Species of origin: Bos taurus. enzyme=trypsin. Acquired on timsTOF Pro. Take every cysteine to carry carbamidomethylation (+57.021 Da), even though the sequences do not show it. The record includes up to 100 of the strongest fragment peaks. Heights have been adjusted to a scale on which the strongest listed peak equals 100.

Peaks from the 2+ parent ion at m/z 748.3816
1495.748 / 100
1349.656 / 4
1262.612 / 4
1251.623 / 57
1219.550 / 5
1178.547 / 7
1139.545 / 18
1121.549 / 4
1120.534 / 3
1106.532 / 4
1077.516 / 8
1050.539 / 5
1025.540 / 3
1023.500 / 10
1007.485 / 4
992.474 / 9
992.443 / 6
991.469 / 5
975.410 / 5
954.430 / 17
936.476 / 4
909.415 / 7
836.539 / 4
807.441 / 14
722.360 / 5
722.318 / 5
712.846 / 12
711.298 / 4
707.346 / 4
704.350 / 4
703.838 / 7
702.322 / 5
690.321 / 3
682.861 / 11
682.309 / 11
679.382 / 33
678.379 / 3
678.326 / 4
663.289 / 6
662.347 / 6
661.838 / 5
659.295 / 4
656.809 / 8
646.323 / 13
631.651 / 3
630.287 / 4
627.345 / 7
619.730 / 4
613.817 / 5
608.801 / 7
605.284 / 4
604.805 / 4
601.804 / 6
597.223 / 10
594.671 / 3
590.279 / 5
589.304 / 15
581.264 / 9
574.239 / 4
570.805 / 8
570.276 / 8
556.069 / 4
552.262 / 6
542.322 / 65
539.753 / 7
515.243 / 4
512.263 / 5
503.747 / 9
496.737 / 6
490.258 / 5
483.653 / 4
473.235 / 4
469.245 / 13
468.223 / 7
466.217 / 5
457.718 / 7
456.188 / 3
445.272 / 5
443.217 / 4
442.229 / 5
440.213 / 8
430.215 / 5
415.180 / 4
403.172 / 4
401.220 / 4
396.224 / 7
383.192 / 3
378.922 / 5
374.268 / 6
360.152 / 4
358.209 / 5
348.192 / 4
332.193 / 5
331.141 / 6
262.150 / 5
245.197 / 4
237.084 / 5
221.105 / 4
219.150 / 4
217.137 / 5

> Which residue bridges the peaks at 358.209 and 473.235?
The difference is 115.026, which corresponds to aspartate (D), residue mass 115.027.

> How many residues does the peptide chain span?
Length: 13 residues.

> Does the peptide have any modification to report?
Nope.

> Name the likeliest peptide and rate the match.
1. MLLDSEQHPGQLK | almost certain

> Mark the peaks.
217.137 (a2) | 358.209 (b3) | 445.272 (y4) | 473.235 (b4) | 503.747 (y9-NH3++) | 512.263 (y9++) | 542.322 (y5) | 662.347 (y6-NH3) | 679.382 (y6) | 682.861 (y12++) | 807.441 (y7) | 936.476 (y8) | 954.430 (b8) | 1023.500 (y9) | 1120.534 (y10-H2O) | 1219.550 (b11-NH3) | 1251.623 (y11) | 1349.656 (b12) | 1495.748 (precursor)

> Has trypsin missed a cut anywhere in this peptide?
Zero missed sites.